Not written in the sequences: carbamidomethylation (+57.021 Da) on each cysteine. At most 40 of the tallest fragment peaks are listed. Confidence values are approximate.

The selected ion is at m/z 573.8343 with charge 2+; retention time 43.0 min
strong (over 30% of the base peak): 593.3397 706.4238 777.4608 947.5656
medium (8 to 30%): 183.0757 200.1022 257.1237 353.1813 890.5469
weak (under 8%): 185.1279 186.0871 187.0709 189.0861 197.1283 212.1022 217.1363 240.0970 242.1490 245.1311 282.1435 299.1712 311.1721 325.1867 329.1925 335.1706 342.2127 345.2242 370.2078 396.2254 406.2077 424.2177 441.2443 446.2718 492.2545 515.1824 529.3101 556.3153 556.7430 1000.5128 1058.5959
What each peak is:
183.0757 → b2-NH3
185.1279 → LA internal
186.0871 → QG internal
200.1022 → b2
240.0970 → b3-NH3
242.1490 → GLA internal
257.1237 → b3
299.1712 → QGL internal
342.2127 → a4
345.2242 → y3
353.1813 → b4-NH3
370.2078 → b4
424.2177 → b5-NH3
441.2443 → b5
446.2718 → y4
529.3101 → y10-H2O++
593.3397 → y5
706.4238 → y6
777.4608 → y7
890.5469 → y8
947.5656 → y9
1058.5959 → y10-NH3
Shortlist:
- AQGLAIFTAVR 99%
PTMs: none; Molecular formula: C52H87N15O14; Matched intensity: 85%; From protein: Ysc84 actin-binding domain-containing protein (CTHT_0020290, G0S3A4); Position in protein: 199-209; Residues whose order the peaks leave open: A1-Q2, A9-R11

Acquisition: Sample origin: Thermochaetoides thermophila. Sample details: material: purified mitochondrial complex I. Proteins were digested with trypsin. Recorded with HCD fragmentation (instrument: Orbitrap Fusion Lumos).